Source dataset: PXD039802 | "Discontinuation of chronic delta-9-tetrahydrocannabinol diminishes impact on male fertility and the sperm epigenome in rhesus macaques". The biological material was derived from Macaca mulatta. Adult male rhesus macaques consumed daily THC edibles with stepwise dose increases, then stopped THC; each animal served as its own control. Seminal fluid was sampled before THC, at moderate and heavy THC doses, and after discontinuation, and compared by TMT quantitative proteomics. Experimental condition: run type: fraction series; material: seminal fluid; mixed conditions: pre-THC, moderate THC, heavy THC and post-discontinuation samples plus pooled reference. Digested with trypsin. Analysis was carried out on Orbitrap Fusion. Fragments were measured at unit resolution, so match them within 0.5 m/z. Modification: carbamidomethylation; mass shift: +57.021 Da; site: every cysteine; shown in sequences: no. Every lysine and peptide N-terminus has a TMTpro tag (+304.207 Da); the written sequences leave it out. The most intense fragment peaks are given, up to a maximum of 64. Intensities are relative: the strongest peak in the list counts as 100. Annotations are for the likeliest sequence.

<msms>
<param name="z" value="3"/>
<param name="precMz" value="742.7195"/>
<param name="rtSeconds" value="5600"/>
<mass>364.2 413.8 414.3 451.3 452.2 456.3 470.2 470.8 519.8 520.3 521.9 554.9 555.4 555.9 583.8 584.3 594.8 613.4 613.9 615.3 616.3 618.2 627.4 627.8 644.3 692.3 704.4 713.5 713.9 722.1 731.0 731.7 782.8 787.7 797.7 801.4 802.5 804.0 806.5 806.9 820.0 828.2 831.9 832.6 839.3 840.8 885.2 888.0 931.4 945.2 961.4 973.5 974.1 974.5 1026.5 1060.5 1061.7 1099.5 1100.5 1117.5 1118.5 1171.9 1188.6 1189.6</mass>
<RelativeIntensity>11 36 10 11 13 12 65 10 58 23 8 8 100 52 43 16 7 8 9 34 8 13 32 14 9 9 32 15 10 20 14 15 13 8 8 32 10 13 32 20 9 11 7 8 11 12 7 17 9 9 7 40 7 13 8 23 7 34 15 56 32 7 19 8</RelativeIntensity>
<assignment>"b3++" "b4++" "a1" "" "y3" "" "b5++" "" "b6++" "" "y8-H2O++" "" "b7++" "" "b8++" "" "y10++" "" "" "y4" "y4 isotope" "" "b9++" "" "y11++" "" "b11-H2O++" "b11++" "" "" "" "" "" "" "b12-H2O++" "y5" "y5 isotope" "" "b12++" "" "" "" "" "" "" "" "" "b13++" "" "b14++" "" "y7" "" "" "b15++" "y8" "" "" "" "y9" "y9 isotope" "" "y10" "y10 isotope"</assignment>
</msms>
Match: HWVVIVAGSN(deam)GWYNYR [fairly confident, 90%]
PTMs: deamidation on N10
Molecular formula: C99[13C]7H149N25[15N]2O26
Monoisotopic mass: 2225.1343 Da
Error: +1.1 ppm
Intensity explained: 63%
Backbone bonds with an ion: 12 of 15
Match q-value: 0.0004
From protein: Legumain (LGMN, G7MZ11)
Position in protein: 29-44
Protein's organism: Macaca mulatta
Precursor neutral mass: 2225.137 Da